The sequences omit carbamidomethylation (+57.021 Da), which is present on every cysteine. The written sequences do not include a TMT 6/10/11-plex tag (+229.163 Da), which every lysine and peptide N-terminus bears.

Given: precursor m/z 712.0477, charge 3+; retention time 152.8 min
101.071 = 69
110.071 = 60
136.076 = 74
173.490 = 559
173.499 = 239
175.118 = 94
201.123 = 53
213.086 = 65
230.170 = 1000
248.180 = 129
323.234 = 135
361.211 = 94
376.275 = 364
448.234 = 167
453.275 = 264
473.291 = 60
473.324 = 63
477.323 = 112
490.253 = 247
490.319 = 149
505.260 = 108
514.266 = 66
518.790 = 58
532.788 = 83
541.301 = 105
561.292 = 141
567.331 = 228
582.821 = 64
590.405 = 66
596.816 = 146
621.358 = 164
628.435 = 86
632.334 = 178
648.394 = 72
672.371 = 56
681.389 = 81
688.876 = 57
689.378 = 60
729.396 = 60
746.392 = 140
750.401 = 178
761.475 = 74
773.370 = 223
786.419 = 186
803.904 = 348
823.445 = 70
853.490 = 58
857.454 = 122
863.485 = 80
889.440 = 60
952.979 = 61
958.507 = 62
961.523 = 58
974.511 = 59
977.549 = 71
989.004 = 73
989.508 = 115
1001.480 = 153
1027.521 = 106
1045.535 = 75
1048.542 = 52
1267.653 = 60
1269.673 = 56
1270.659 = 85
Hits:
  MEAPDLDLDMELRK - 99%
Modifications: only the fixed ones
Chemical formula: C86[13C]8H158N20[15N]2O29S2
Backbone bonds with an ion: 8 of 13
Neutral mass: 2133.121 Da
Ion assignments:
101.071 = 69 [unknown]
110.071 = 60 [unknown]
136.076 = 74 [unknown]
173.490 = 559 [unknown]
173.499 = 239 [unknown]
175.118 = 94 [unknown]
201.123 = 53 [unknown]
213.086 = 65 [unknown]
230.170 = 1000 [whole tag]
248.180 = 129 [unknown]
323.234 = 135 [y3²⁺]
361.211 = 94 [b1]
376.275 = 364 [y1]
448.234 = 167 [unknown]
453.275 = 264 [y5²⁺]
473.291 = 60 [unknown]
473.324 = 63 [unknown]
477.323 = 112 [unknown]
490.253 = 247 [b2]
490.319 = 149 [unknown]
505.260 = 108 [unknown]
514.266 = 66 [unknown]
518.790 = 58 [unknown]
532.788 = 83 [unknown]
541.301 = 105 [unknown]
561.292 = 141 [b3]
567.331 = 228 [y7²⁺]
582.821 = 64 [unknown]
590.405 = 66 [unknown]
596.816 = 146 [unknown]
621.358 = 164 [unknown]
628.435 = 86 [y3-NH3]
632.334 = 178 [unknown]
648.394 = 72 [unknown]
672.371 = 56 [unknown]
681.389 = 81 [y9²⁺]
688.876 = 57 [unknown]
689.378 = 60 [unknown]
729.396 = 60 [unknown]
746.392 = 140 [unknown]
750.401 = 178 [unknown]
761.475 = 74 [unknown]
773.370 = 223 [b5]
786.419 = 186 [unknown]
803.904 = 348 [unknown]
823.445 = 70 [unknown]
853.490 = 58 [unknown]
857.454 = 122 [unknown]
863.485 = 80 [unknown]
889.440 = 60 [unknown]
952.979 = 61 [unknown]
958.507 = 62 [unknown]
961.523 = 58 [unknown]
974.511 = 59 [unknown]
977.549 = 71 [unknown]
989.004 = 73 [unknown]
989.508 = 115 [unknown]
1001.480 = 153 [b7]
1027.521 = 106 [unknown]
1045.535 = 75 [unknown]
1048.542 = 52 [unknown]
1267.653 = 60 [unknown]
1269.673 = 56 [unknown]
1270.659 = 85 [unknown]
Probably co-isolated: LEEAGGATSVQIEMNK (3+), giving y2 = 490.319; y3 = 621.358; b5 = 729.396; y4 = 750.401; b6 = 786.419; b7 = 857.454; y5 = 863.485; b8 = 958.507; b9 = 1045.535

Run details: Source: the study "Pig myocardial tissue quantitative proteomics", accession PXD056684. Taxon: Sus scrofa domesticus. The sample: strain: Large White; material: myocardial tissue. Digestion protease: trypsin. Note that the data were acquired on Orbitrap Fusion with HCD fragmentation.